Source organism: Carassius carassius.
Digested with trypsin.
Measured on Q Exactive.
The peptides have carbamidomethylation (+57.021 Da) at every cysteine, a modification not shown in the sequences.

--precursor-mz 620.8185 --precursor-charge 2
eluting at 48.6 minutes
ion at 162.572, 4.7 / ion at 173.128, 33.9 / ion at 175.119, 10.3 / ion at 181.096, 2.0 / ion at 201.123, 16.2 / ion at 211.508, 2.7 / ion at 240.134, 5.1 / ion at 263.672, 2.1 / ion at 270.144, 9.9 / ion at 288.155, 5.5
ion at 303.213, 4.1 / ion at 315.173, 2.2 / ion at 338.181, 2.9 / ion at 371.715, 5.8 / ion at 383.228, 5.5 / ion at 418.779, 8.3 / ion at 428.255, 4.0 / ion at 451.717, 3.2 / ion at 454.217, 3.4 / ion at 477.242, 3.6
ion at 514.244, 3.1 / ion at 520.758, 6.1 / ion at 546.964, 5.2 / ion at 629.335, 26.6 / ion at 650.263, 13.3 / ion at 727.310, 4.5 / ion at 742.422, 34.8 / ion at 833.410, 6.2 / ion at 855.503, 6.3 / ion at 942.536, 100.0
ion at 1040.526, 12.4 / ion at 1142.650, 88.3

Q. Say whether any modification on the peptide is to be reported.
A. Yes. On the peptide: phosphorylation on S6.

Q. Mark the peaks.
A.
* 175.119 = y1
* 303.213 = y2
* 727.310 = y5
* 477.242 = y7^2+
* 520.758 = y8^2+
* 201.123 = b2
* 288.155 = b3
* 629.335 = y5-H3PO4
* 315.173 = y5-H3PO4^2+
* 742.422 = y6-H3PO4
* 371.715 = y6-H3PO4^2+
* 855.503 = y7-H3PO4
* 428.255 = y7-H3PO4^2+
* 942.536 = y8-H3PO4
* 270.144 = b3-H2O
* 383.228 = b4-H2O
* 173.128 = a2

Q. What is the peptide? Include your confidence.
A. SLSLLS[Phospho]QEKR
P(correct): 99%

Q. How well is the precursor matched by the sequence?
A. Error in ppm: 0.0 (calculated m/z 620.8185).

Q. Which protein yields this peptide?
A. Microtubule-associated protein (LOC113108378, A0A6P6Q501, Carassius auratus), residues 1520 to 1529.

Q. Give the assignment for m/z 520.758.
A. m/z 520.758: y8^2+, the last 8 residues (SLLSQEKR), charge 2+.